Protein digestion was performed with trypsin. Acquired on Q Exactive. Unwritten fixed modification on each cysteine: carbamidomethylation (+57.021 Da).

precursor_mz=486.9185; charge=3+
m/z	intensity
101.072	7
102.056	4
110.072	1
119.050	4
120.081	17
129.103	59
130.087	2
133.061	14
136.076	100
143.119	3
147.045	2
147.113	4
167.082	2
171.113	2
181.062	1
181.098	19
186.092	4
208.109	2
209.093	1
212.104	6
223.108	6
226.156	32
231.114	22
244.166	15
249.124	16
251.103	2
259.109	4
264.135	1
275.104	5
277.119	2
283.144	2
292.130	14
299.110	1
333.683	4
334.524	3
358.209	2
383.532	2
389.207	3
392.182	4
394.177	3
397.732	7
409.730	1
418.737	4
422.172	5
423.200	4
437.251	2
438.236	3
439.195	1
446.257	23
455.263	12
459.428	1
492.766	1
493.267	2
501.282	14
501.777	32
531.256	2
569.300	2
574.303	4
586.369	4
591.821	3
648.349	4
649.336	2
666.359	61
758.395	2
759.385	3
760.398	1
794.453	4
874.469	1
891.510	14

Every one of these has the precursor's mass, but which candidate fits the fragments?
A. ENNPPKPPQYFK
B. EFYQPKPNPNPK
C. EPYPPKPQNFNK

The answer is B, EFYQPKPNPNPK. Matches (b and y ions) = 1 for A, 12 for B and 2 for C.

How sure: high
Annotated peaks: {"y1": 147.11, "y2": 244.17, "y3": 358.21, "y4": 455.26, "y6": 666.36, "y6(2+)": 333.68, "y7": 794.45, "y7(2+)": 397.73, "y8": 891.51, "y8(2+)": 446.26, "y10(2+)": 591.82, "b2": 277.12, "y1-18": 129.10, "y1-17": 130.09, "y2-18": 226.16, "y4-18": 437.25, "y4-17": 438.24, "y6-17": 649.34, "y9-17(2+)": 501.78, "b2-18": 259.11, "b3-18": 422.17, "a1": 102.06, "a2": 249.12, "int PN": 212.10, "int YQ-28": 264.14, "int YQ": 292.13, "int PNPN": 423.20, "int PKPNPN": 648.35, "imm(Q)": 101.07, "imm(F)": 120.08, "imm(Y)": 136.08}